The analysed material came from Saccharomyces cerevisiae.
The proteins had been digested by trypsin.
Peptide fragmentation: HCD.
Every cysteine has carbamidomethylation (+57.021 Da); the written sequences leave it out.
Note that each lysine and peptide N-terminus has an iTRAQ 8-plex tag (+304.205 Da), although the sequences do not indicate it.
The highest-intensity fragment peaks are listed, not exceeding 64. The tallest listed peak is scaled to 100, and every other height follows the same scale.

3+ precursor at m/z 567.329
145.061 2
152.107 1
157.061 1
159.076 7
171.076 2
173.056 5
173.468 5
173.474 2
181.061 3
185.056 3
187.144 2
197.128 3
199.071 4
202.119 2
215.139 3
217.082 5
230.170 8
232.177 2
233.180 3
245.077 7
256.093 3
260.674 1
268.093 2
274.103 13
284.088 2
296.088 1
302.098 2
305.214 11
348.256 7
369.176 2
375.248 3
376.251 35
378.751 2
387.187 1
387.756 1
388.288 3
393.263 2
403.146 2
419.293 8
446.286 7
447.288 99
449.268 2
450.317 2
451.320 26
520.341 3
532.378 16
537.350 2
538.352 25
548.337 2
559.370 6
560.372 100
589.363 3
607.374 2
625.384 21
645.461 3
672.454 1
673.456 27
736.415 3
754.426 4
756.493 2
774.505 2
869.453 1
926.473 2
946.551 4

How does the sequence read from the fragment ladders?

Precursor neutral mass is 1698.965 Da (m/z 567.329, charge state 3+).

Starting from water plus a proton (19.018), the y series reads from the C-terminus:
y1 451.320: +432.302 = K(+304.21)
y2 538.352: +87.032 = S
y3 625.384: +87.032 = S
y4 754.426: +129.042 = E
y5 869.453: +115.027 = D
y6 926.473: +57.020 = G
The last y ion falls 773.50 short of MH+, which corresponds to an unresolved gap

b fragments, read from the N-terminus, starting with one proton (1.007):
b1 376.251: +375.244 = A with the terminal +304.21
b2 447.288: +71.037 = A
b3 560.372: +113.084 = L/I
b4 673.456: +113.084 = L/I
b5 774.505: +101.049 = T
b7 946.551: +172.046 = a gap (could be D + G, in either order)

The matching peptide is AAILTGDESSK; 1698.961 Da is its calculated mass. The masses do not tell L from I, so that choice is not read from the ladders.

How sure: almost certain
Assignments: internal GD-CO 145.06 | internal TG 159.08 | internal GD 173.06 | internal LT-CO 187.14 | internal LT-H2O 197.13 | internal ES-H2O 199.07 | internal LT 215.14 | internal ES 217.08 | internal DE 245.08 | internal TGD-H2O 256.09 | y2-H2O++ 260.67 | internal TGD 274.10 | internal GDE-H2O 284.09 | internal GDE 302.10 | whole tag 305.21 | a1 348.26 | b1 376.25 | internal LTGD 387.19 | internal TGDE 403.15 | a2 419.29 | b2 447.29 | y1 451.32 | y2-H2O 520.34 | a3 532.38 | y2 538.35 | b3 560.37 | y3-H2O 607.37 | y3 625.38 | a4 645.46 | b4 673.46 | y4-H2O 736.42 | y4 754.43 | b5-H2O 756.49 | b5 774.51 | y5 869.45 | y6 926.47 | b7 946.55